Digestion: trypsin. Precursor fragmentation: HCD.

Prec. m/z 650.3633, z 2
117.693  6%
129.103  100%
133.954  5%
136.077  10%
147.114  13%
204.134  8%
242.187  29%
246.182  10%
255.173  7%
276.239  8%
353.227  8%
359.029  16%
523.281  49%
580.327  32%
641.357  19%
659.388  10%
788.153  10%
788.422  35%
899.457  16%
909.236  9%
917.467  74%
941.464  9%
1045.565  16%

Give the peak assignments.
y1	147.114
y2	246.182
y7	788.422
y8	917.467
y9	1045.565
y9²⁺	523.281
b2	255.173
b5	641.357
b8	941.464
y1-H2O	129.103
y8-H2O	899.457
int LK	242.187

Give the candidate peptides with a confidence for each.
(+42.01)-VLKEEGNELVK
Assignment confidence: 99%
Alternatives: none found